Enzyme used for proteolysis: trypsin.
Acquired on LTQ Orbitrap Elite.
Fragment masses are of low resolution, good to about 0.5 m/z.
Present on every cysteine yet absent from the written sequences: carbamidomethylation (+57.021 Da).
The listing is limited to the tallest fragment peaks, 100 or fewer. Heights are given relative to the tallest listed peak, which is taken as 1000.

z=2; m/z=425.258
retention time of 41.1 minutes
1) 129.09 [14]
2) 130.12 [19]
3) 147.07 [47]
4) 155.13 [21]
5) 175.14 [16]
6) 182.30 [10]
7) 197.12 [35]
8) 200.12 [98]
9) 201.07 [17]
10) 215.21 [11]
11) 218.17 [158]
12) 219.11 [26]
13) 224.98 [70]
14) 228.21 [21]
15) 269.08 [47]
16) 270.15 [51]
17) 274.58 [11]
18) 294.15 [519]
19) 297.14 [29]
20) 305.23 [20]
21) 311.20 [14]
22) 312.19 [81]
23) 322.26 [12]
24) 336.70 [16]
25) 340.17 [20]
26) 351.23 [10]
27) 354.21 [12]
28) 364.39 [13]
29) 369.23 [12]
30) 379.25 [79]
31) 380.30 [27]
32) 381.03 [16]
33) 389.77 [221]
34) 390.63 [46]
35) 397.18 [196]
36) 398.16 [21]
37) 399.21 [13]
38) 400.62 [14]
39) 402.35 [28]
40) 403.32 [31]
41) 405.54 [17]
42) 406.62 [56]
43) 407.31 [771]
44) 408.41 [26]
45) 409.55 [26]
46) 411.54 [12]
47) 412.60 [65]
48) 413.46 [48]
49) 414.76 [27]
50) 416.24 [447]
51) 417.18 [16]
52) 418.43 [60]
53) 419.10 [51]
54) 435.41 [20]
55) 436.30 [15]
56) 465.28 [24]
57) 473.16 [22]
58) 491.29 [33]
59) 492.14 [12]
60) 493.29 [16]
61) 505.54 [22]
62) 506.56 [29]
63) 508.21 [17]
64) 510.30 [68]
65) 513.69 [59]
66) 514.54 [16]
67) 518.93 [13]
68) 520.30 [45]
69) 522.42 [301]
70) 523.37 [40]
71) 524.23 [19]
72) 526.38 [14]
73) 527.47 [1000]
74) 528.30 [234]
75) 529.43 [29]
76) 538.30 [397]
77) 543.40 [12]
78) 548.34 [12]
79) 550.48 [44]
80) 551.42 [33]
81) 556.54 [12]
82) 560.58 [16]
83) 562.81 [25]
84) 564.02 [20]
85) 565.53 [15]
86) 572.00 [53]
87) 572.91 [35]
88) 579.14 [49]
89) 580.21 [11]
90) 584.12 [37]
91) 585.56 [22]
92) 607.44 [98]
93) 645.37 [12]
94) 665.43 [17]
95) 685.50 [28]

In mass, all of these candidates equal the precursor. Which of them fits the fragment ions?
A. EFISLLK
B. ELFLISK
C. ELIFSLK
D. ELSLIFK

Chosen: D (ELSLIFK).

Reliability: high, 95%
Marked peaks:
y1	147.07
y2	294.15
b3-H2O	312.19
y3	407.31
y3 M+1	408.41
p-H2O^2	416.24
y4	520.30
b5-H2O	538.30
y5	607.44
b6-H2O	685.50